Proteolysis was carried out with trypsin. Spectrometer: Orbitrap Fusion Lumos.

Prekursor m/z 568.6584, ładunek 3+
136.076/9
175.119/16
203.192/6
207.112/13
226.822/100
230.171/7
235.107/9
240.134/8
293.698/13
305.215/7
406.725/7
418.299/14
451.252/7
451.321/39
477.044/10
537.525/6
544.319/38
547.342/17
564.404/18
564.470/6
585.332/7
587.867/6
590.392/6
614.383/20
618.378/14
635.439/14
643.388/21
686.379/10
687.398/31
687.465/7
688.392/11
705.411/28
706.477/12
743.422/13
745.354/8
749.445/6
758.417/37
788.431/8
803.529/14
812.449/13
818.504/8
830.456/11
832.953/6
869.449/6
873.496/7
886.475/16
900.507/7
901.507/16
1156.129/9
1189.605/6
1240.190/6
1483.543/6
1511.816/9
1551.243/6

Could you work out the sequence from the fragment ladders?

The uncharged mass of the precursor at m/z 568.6584 (3+) is 1702.953 Da.

y ions in order from the C-terminus, measured from water plus a proton (19.018):
y1 175.119: +156.101 = R
y 544.319: +369.200 = a gap (residues unknown)
y 643.388: +99.069 = V
y 758.417: +115.029 = D
y 886.475: +128.058 = Q
The last y ion falls 817.49 short of MH+, which corresponds to a gap (residues unknown)

Starting from a proton (1.007), the b series reads from the N-terminus:
b1 418.299: +417.292 = L/I with the terminal +304.21
b2 547.342: +129.043 = E
b3 618.378: +71.036 = A
b4 705.411: +87.033 = S

b 705.411 plus y 886.475 differs from the neutral mass plus two protons by 113.08 = L/I

These singly charged ions give only part of the sequence: [+304.2071]-LEASLQDV[369.200 Da]R. I and L are not distinguished.

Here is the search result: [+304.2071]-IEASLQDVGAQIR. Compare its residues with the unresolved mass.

369.200: GAQI, 369.201 by calculation
Whole peptide: calculated 1702.954 Da, measured 1702.953.

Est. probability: 99%
Assigned peaks: y5 544.32 | y7 758.42 | b4-H2O 687.40 | b4 705.41 | y6 643.39 | b2 547.34 | y8 886.48 | y1 175.12 | b1 418.30 | b3 618.38 | whole tag 305.22 | y8-NH3 869.45